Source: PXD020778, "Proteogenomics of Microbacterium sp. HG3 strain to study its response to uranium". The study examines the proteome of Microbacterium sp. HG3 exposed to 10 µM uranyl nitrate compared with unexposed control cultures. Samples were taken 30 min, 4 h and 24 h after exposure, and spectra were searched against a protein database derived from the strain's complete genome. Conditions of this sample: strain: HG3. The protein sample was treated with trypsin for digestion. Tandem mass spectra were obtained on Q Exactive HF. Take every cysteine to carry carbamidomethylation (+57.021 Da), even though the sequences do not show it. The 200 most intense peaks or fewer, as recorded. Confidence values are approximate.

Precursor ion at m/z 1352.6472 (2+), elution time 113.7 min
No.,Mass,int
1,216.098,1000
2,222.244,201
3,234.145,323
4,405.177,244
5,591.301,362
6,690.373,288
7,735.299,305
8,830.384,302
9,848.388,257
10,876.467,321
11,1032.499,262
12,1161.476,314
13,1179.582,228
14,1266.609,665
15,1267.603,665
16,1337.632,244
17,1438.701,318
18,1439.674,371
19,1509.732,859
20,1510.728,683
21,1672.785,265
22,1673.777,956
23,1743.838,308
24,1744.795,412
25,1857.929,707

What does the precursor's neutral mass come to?
The neutral mass is 2703.280 Da, from (m/z − 1.00728) × 2.

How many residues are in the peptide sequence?
Residue count: 25.

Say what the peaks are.
* 234.145 = y2
* 591.301 = y5
* 690.373 = y6
* 876.467 = y8
* 1179.582 = y11
* 1337.632 = y13
* 1509.732 = y15
* 1672.785 = y16
* 1743.838 = y17
* 216.098 = b2
* 735.299 = b6
* 848.388 = b7
* 1032.499 = b9
* 1266.609 = b11
* 1438.701 = b13
* 830.384 = b7-H2O
* 405.177 = internal-QFE
* 1267.603 = b11 isotope
* 1510.728 = y15 isotope

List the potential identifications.
1. SQFEQDILAYATASTSDSVVDLESK | 0.99

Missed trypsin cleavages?
None were missed.